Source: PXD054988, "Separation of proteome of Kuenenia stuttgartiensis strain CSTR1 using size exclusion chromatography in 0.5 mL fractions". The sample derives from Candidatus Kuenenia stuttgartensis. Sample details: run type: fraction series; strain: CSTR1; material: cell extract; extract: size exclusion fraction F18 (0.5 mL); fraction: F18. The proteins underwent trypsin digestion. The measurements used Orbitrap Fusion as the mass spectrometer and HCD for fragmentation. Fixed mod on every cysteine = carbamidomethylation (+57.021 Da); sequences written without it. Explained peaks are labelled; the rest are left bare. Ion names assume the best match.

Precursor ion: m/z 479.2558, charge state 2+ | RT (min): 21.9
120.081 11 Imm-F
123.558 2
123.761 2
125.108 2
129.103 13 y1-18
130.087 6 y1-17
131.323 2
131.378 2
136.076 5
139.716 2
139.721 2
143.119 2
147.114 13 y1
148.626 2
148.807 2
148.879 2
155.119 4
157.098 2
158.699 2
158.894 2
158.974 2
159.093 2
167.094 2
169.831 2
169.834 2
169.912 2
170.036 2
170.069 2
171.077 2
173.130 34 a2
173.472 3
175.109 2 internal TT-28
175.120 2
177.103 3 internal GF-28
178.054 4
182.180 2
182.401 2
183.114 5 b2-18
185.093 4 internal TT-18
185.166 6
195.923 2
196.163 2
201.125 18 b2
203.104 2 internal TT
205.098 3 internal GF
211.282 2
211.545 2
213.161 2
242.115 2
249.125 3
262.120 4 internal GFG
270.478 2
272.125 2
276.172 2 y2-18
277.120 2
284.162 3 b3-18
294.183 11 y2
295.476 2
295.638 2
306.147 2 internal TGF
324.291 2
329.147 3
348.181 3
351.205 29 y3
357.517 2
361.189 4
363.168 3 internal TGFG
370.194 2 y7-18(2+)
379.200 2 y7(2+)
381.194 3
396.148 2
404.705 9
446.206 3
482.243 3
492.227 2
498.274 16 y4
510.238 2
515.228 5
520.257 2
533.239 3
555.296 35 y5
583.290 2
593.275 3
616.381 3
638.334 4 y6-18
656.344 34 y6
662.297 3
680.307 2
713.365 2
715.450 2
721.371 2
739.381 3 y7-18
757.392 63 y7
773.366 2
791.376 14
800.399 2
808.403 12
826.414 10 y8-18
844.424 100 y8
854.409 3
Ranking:
#1 ISTTGFGFK, 99%
Mods: none
Molecular formula: C45H68N10O13
Mass error: +0.3 ppm
Backbone bonds with an ion: 8 of 8
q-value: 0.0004
Neutral mass: 956.497 Da
Stretches of unproven order: none